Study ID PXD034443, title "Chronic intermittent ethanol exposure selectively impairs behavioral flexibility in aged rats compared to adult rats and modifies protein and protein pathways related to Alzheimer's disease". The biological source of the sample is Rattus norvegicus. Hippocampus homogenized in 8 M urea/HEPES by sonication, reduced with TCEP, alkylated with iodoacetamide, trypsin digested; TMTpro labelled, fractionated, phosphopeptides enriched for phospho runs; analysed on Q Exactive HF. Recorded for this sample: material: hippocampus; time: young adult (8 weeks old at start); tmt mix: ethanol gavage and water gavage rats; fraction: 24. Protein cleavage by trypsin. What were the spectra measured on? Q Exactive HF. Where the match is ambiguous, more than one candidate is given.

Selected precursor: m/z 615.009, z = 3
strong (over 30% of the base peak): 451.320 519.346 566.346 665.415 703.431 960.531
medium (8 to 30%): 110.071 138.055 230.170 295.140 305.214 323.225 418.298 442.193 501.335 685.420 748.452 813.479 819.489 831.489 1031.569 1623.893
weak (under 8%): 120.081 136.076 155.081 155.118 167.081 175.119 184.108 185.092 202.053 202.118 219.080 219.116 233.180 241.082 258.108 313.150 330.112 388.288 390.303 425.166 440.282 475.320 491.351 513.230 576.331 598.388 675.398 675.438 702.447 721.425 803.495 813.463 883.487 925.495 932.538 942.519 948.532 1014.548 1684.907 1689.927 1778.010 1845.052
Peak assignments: [(451.320, "y1 +K(+304.21)"), (566.346, "y2 +D"), (665.415, "y3 +V"), (883.487, "y5 +AM(+15.99)"), (418.298, "b1 +(+304.21)-L"), (519.346, "b2 +T"), (703.431, "b4 +PS"), (831.489, "b5 +Q"), (960.531, "b6 +E"), (1031.569, "b7 +A"), (748.452, "y4-CH4SO"), (819.489, "y5-CH4SO"), (948.532, "y6-CH4SO"), (501.335, "b2-H2O"), (598.388, "b3-H2O"), (685.420, "b4-H2O"), (813.479, "b5-H2O"), (942.519, "b6-H2O"), (1014.548, "b7-NH3"), (390.303, "a1"), (491.351, "a2"), (675.438, "a4"), (803.495, "a5"), (932.538, "a6"), (167.081, "internal PS-H2O"), (185.092, "internal PS"), (219.080, "internal AM(+15.99)"), (258.108, "internal QE"), (295.140, "internal PSQ-H2O"), (313.150, "internal PSQ"), (442.193, "internal PSQE"), (513.230, "internal PSQEA"), (305.214, "cleaved tag")]
Proposed sequence: (+304.21)-LTPSQEAM(+15.99)VDK(+304.21), firm
PTMs: a TMTpro tag on the N-terminus, oxidation on M8 and a TMTpro tag on K11 | Organism: Rattus norvegicus | Neutral mass: 1842.005 Da | Order taken from the database: P3-S4